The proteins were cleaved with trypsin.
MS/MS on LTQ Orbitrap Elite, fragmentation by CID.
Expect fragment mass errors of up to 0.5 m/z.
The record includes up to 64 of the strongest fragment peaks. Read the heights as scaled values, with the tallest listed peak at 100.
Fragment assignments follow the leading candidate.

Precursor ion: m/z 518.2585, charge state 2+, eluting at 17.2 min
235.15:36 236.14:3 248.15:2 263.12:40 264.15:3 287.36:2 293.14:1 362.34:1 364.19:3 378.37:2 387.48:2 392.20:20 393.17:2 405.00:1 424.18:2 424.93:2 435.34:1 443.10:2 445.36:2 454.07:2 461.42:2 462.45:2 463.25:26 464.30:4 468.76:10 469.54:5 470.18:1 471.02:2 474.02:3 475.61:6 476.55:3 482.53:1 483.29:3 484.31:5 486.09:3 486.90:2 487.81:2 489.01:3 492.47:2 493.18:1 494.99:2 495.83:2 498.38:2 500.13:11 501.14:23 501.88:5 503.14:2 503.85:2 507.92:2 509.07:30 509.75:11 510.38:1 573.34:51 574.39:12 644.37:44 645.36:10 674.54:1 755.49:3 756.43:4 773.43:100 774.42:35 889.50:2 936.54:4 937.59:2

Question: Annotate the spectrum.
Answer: 235.15 is a(2), 248.15 is y(2), 263.12 is b(2), 287.36 is y(5)++, 364.19 is a(3), 392.20 is b(3), 393.17 is b(3) isotope, 463.25 is b(4), 464.30 is b(4) isotope, 468.76 is y(8)++, 509.07 is precursor-H2O++, 573.34 is y(5), 574.39 is y(5) isotope, 644.37 is y(6), 645.36 is y(6) isotope, 755.49 is y(7)-H2O, 756.43 is y(7)-NH3, 773.43 is y(7), 774.42 is y(7) isotope, 936.54 is y(8), 937.59 is y(8) isotope

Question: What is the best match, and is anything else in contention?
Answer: VYEAPNNTK (high, 99%)

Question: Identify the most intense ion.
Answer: Peak at m/z 773.43, assigned y(7): the last 7 residues (EAPNNTK), charge 1+.

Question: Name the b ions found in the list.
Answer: b2, b3 and b4.

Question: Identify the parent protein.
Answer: Peptidoglycan-binding exported protein (SAMEA1402366_02389, A0AB74R4Y5), residues 206 to 214 (not unique: other genes encoding it, 3).

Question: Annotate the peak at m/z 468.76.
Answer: At m/z 468.76: y(8)++, corresponding to the last 8 residues (YEAPNNTK), charge 2+.